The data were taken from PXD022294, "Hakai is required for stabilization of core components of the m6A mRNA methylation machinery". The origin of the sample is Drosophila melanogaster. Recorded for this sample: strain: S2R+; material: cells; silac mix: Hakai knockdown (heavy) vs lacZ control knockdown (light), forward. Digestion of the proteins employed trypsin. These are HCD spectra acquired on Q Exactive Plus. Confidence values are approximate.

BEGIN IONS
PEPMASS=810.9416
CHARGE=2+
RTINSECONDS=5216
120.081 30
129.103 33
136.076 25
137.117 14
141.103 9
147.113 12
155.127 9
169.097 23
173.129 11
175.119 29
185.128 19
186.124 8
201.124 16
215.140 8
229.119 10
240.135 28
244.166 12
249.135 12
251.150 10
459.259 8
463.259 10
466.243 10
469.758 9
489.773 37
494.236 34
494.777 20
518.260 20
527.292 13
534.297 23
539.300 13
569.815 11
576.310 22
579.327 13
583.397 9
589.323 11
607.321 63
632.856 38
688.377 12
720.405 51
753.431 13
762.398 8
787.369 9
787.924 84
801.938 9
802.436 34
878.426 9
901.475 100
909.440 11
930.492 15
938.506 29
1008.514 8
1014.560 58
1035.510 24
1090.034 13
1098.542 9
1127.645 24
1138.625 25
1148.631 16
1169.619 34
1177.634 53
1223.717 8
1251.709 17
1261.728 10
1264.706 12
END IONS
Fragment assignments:
175.119  y1 +R
576.310  y5
901.475  y8 +PID
1014.560  y9 +L
1127.645  y10 +L
1264.706  y11 +H
632.856  y11++
753.431  y13++ +LQ
229.119  b2 +DL
494.236  b4 +QH
607.321  b5 +L
720.405  b6 +L
688.377  y12-NH3++
201.124  a2
466.243  a4
579.327  a5
801.938  precursor-H2O++
Best match: DLQHLLPIDSEGKR
Posterior probability: 99%
Alternatives: none
PTMs: none
Formula: C70H117N21O23
Theoretical neutral mass: 1619.8631 Da
Precursor mass error: +3.4 ppm
Explained intensity: 37%
Bond coverage: 8 of 13
Precursor neutral mass: 1619.869 Da
Order taken from the database: P7-D9, S10-K13